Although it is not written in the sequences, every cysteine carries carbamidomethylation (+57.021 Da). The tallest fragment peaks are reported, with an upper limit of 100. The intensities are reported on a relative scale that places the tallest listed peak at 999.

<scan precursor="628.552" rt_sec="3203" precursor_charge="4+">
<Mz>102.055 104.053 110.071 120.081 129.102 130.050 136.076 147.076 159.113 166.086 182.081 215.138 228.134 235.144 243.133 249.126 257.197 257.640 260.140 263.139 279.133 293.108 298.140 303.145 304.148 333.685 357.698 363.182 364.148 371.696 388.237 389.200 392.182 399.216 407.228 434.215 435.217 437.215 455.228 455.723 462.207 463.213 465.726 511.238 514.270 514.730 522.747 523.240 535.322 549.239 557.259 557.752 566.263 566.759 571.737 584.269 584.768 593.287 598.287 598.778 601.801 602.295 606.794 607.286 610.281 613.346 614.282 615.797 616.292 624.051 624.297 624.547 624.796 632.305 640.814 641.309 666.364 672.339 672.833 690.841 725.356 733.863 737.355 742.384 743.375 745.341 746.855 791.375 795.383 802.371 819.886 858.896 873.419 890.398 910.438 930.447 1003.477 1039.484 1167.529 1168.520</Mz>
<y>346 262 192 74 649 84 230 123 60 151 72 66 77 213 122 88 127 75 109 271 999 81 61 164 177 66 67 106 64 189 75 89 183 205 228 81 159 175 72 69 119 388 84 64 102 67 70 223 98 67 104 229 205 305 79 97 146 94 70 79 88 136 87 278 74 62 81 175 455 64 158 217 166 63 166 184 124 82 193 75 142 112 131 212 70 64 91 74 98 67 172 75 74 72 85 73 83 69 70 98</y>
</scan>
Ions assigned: y1+ 182.081 | y2+ 279.133 | y3+ 407.228 | y4+ 535.322 | y5+ 666.364 | y5++ 333.685 | y7++ 455.228 | y9+ 1167.529 | y9++ 584.269 | y10++ 640.814 | y12++ 733.863 | y13++ 791.375 | y14++ 819.886 | b4+ 514.270 | b4++ 257.640 | b5+ 613.346 | b6+ 742.384 | b6++ 371.696 | b7+ 873.419 | b7++ 437.215 | b8+ 930.447 | b8++ 465.726 | b9++ 523.240 | b10++ 566.759 | b11++ 616.292 | b12++ 672.833 | b13++ 737.355 | b15++ 858.896 | y6-H2O++ 389.200 | y8-NH3++ 511.238 | y10-NH3++ 632.305 | b4-NH3++ 249.126 | b6-NH3+ 725.356 | b6-NH3++ 363.182 | b9-NH3++ 514.730 | b10-H2O++ 557.752 | b11-H2O++ 607.286 | prec-H2O++++ 624.051 | prec-NH3++++ 624.297 | IE-CO internal 215.138 | IE internal 243.133 | KK internal 257.197 | MKK internal 388.237 | Imm-E 102.055 | Imm-M 104.053 | Imm-Y 136.076 | prec-NH3++++ isotope 624.547 | prec-NH3++++ 2nd isotope 624.796
Sequence: KNRDVEMGN(deam)SVIEENEMKKPY
Confidence: 65%
Other candidates: KNRDVEMGNSVIEEN(deam)EMKKPY - 30%
Species: Homo sapiens

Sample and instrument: Species of origin: Homo sapiens. Sample conditions: material: prefrontal cortex, sarkosyl-insoluble filament extract; clinical group: FTLD-TDP type C; extract: sarkosyl-insoluble, chymotrypsin digest; fraction: 1. Cleaved with chymotrypsin. The mass spectrometer used was Q Exactive Plus, with HCD as the fragmentation method.